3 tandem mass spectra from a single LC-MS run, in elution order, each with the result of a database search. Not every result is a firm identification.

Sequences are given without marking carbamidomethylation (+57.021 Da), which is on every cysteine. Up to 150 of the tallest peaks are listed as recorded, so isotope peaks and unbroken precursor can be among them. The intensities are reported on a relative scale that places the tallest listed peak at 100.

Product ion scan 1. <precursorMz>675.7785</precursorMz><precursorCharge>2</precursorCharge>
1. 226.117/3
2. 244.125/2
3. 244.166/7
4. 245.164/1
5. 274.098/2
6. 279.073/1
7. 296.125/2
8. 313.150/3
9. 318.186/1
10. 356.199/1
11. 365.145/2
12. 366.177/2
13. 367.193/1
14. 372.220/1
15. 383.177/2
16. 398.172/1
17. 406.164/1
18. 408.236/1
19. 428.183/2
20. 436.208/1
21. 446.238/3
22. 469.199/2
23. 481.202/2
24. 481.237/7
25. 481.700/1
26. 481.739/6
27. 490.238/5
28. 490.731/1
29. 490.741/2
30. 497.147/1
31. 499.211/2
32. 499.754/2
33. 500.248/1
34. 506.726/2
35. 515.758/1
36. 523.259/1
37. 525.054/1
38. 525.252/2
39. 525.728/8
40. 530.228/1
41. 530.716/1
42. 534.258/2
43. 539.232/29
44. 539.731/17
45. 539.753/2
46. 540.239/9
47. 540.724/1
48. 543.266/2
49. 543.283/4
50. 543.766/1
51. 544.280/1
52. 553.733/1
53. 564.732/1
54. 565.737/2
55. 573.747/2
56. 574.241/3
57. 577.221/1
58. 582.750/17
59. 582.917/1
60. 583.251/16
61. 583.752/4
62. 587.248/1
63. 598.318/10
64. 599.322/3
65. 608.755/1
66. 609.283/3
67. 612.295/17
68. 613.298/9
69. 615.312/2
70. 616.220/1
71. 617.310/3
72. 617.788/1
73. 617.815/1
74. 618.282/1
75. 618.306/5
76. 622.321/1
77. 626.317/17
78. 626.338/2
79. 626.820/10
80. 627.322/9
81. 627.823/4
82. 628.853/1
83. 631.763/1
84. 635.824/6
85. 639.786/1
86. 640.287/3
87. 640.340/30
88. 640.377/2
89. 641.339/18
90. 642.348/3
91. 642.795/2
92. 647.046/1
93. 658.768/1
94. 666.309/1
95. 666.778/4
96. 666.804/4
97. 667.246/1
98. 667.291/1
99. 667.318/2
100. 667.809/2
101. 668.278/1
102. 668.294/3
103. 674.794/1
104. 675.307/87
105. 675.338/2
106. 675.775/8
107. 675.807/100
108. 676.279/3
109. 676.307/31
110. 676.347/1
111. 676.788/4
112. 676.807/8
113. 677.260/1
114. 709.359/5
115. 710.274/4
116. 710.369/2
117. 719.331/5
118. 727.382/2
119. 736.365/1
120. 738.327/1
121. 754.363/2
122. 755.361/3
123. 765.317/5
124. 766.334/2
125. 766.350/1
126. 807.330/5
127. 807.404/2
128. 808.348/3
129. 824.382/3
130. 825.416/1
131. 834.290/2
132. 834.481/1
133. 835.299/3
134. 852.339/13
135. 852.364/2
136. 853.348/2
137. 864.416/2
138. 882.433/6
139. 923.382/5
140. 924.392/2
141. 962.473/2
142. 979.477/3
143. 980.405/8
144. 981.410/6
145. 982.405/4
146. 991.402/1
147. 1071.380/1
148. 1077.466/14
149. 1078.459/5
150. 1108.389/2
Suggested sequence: ADSPGASS[+79.9663]PEQPK, 0.98
Monoisotopic mass: 1349.5500 Da
Share of listed intensity explained: 29%
Taxon: Homo sapiens
Cleavage: one end was not made by the enzyme
Matched peaks: 244.166 [y2]; 372.220 [y3]; 598.318 [y5]; 765.317 [y6]; 852.339 [y7]; 923.382 [y8]; 980.405 [y9]; 1077.466 [y10]; 539.232 [y10++]; 582.750 [y11++]; 274.098 [b3]; 428.183 [b5]; 499.211 [b6]; 754.363 [y7-H3PO4]; 825.416 [y8-H3PO4]; 882.433 [y9-H3PO4]; 979.477 [y10-H3PO4]; 490.238 [y10-H3PO4++]; 530.228 [y10-H2O++]; 530.716 [y10-NH3++]; 573.747 [y11-H2O++]; 574.241 [y11-NH3++]; 631.763 [y12-NH3++]; 481.202 [b6-H2O]; 666.778 [precursor-H2O++]; 675.775 [precursor++]; 226.117 [internal-PGA]; 313.150 [internal-SPGA]; 490.741 [y10-H3PO4++ isotope]; 539.731 [y10++ isotope]; 583.251 [y11++ isotope]; 583.752 [y11++ 2nd isotope]; 599.322 [y5 isotope]; 676.279 [precursor++ isotope]; 853.348 [y7 isotope]; 924.392 [y8 isotope]; 981.410 [y9 isotope]; 982.405 [y9 2nd isotope]; 1078.459 [y10 isotope]

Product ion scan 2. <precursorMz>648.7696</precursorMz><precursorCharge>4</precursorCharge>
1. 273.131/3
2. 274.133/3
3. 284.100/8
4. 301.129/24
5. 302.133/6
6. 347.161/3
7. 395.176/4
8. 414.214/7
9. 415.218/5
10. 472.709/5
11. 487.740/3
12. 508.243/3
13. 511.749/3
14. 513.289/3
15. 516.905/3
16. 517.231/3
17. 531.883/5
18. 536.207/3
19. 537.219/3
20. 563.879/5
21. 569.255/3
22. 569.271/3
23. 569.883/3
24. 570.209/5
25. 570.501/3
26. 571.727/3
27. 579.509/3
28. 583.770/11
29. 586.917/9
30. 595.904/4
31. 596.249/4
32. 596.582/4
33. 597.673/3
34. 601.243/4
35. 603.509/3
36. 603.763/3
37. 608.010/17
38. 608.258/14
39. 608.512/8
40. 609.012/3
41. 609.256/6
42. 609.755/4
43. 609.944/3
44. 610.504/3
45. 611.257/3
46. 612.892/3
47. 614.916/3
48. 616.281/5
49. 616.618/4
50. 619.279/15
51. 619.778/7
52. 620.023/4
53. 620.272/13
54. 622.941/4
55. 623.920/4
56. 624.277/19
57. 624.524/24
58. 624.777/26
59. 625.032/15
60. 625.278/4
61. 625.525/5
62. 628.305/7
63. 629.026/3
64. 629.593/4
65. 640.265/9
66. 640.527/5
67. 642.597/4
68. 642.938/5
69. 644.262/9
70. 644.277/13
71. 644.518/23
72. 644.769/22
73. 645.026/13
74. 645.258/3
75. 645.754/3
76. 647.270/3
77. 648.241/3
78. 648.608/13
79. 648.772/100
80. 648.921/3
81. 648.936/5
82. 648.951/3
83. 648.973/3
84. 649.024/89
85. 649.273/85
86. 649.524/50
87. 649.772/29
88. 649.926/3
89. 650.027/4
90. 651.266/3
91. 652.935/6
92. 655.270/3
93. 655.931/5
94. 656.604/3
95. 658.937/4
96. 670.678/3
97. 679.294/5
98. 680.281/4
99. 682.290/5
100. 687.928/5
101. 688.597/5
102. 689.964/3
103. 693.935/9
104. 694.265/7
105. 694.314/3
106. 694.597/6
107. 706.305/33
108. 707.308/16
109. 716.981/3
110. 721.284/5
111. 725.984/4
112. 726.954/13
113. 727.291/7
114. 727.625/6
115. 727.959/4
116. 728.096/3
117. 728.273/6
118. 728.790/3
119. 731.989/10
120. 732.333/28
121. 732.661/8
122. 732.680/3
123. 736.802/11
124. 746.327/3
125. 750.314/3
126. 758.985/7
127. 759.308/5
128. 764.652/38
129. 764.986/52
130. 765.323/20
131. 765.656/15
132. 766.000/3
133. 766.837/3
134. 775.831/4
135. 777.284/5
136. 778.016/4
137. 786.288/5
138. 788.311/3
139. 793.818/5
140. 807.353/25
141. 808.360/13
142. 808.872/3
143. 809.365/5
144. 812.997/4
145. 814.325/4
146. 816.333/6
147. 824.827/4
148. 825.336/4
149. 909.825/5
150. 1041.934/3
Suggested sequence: unknown

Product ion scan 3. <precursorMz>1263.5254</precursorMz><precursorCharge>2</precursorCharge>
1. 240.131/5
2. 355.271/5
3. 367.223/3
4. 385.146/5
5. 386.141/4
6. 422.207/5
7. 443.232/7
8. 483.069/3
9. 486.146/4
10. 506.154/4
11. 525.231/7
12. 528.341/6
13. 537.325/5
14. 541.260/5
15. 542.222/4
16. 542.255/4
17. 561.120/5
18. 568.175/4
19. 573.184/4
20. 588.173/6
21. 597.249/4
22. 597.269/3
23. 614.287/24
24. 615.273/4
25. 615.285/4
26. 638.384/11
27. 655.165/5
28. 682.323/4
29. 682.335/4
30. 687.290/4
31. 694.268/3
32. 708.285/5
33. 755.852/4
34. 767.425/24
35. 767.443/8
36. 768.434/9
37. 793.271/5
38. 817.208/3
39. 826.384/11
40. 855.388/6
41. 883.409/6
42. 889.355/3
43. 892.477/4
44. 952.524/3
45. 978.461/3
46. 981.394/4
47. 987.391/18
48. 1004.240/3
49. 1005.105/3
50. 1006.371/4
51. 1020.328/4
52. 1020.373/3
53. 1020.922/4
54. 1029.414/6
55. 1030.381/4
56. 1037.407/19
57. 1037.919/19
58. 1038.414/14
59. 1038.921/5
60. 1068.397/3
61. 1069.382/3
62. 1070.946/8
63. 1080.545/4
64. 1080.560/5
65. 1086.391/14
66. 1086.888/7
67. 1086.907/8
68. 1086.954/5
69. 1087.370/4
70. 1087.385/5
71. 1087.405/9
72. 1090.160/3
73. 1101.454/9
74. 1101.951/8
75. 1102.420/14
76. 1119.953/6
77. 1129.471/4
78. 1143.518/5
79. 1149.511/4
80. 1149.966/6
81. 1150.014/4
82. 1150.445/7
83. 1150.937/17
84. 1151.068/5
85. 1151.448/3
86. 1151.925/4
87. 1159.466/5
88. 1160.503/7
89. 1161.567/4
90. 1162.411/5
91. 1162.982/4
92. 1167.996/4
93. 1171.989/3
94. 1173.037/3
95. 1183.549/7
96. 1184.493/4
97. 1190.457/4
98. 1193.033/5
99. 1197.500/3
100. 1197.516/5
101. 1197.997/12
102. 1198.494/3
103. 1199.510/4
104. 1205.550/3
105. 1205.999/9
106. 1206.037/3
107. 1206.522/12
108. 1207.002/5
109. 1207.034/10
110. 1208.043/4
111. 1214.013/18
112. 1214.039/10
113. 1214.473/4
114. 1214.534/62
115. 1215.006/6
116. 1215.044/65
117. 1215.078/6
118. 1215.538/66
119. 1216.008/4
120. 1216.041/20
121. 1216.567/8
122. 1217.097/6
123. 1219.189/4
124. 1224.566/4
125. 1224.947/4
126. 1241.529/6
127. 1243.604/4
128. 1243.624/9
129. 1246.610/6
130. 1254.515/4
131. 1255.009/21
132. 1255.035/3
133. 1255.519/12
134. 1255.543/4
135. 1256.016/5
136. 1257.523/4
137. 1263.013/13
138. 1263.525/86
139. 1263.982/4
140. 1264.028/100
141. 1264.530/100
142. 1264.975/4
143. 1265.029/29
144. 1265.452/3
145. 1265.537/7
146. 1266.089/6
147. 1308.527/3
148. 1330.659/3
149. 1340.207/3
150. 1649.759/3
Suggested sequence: LLKPGEEPSEYT[+79.9663]DEEDTKDHN, 0.80; alternatively LLKPGEEPS[+79.9663]EYTDEEDTKDHN, 0.15
Taxon: Homo sapiens
Matched peaks for the first candidate: 385.146 [y3]; 614.287 [y5]; 987.391 [y8]; 1102.420 [y9]; 1086.391 [y18++]; 1150.445 [y19++]; 355.271 [b3]; 638.384 [b6]; 767.425 [b7]; 1080.560 [b10]; 1243.624 [b11]; 1197.516 [b20++]; 597.269 [y5-NH3]; 1265.452 [y10-H2O]; 1037.407 [y18-H3PO4++]; 1101.454 [y19-H3PO4++]; 1197.997 [y20-H2O++]; 1119.953 [b19-H2O++]; 1214.534 [precursor-H3PO4++]; 1254.515 [precursor-H2O++]; 1255.009 [precursor-NH3++]; 1263.525 [precursor++]; 597.249 [internal-PGEEPS]; 768.434 [b7 isotope]; 1086.888 [y18++ isotope]; 1101.951 [y19-H3PO4++ isotope]; 1150.937 [y19++ isotope]; 1151.448 [y19++ 2nd isotope]; 1198.494 [y20-H2O++ isotope]; 1215.044 [precursor-H3PO4++ isotope]; 1215.538 [precursor-H3PO4++ 2nd isotope]; 1216.041 [precursor-H3PO4++ 3rd isotope]; 1255.519 [precursor-NH3++ isotope]; 1256.016 [precursor-NH3++ 2nd isotope]; 1264.028 [precursor++ isotope]; 1264.530 [precursor++ 2nd isotope]; 1265.029 [precursor++ 3rd isotope]

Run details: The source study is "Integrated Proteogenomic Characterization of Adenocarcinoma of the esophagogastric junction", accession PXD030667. The sample was sourced from Homo sapiens. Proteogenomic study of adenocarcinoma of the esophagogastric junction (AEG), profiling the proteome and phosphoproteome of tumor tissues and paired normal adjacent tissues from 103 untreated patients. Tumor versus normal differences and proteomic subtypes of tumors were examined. Tissue ground in liquid nitrogen, Triton X-100 lysis, TCA precipitation, trypsin digestion; IMAC phosphopeptide enrichment for phosphoproteome; nanoElute nanoLC on 25 cm C18 column, timsTOF Pro in PASEF mode. Cleavage enzyme: trypsin.